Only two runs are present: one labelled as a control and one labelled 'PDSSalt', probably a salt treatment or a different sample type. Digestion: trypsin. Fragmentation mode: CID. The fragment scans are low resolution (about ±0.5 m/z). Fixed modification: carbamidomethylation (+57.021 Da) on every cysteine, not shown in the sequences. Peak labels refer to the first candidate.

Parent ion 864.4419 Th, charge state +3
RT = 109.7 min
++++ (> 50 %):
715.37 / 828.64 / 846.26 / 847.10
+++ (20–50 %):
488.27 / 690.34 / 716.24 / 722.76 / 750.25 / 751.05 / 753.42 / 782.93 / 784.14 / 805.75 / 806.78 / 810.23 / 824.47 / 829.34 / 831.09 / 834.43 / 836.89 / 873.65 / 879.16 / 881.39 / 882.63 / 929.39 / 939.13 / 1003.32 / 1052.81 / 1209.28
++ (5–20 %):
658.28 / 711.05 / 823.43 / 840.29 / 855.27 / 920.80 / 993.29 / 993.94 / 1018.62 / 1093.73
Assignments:
m/z 488.27: y4
m/z 715.37: y7
m/z 828.64: y8
m/z 750.25: y14++
m/z 806.78: y15++
m/z 879.16: y17++
m/z 882.63: b17++
m/z 939.13: b18++
m/z 1003.32: b20++
m/z 1052.81: b21++
m/z 1209.28: b24++
m/z 873.65: b17-H2O++
m/z 658.28: y6 or y12++
m/z 993.94: y20++ or b20-H2O++
m/z 716.24: y7 isotope
Candidates, best first:
#1 ITDEFTGAGSIGQVCQVIGAVVDVR: fairly high, 90%
Modifications: only the fixed ones | Calculated monoisotopic mass: 2590.3061 Da | Precursor mass error: -0.9 ppm | Matched intensity: 43% | Backbone bonds with an ion: 8 of 24 | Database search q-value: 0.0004 | Neutral mass: 2590.304 Da | Residues whose order the peaks leave open: I1-A8, G9-S10, G12-V17, G19-A20, V22-V24